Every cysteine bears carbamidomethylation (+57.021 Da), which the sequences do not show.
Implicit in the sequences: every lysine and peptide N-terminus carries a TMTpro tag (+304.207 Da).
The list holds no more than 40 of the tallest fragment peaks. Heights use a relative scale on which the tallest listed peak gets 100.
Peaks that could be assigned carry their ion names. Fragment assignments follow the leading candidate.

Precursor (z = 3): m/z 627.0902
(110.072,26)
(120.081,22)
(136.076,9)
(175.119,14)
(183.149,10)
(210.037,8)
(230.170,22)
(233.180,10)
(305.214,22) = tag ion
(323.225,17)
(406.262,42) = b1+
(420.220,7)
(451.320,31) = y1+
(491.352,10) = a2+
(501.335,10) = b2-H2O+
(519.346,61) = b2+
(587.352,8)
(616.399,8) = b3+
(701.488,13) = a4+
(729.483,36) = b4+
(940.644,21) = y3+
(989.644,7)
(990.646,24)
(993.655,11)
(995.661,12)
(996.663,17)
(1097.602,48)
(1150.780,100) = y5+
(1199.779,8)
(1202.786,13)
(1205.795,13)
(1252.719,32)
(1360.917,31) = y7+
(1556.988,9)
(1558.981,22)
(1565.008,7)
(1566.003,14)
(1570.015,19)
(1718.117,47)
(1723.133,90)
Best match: TLPIPLGKK
Confidence: very high
Could also be: none close
Share of listed intensity explained: 41%
Bond coverage: 6 of 8
Measured neutral mass: 1878.249 Da
Residues the ladder does not order: P5-L6, G7-K8

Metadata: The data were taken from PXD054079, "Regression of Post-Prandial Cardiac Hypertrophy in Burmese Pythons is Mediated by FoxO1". This sample is of Python bivittatus origin. Sample details: material: heart ventricle tissue; mixed: pooled feeding timepoints (TMT multiplex). Digestion protease: trypsin. Measured on Q Exactive HF-X. Fragment peaks have been charge-reduced to 1+ wherever their charge could be determined.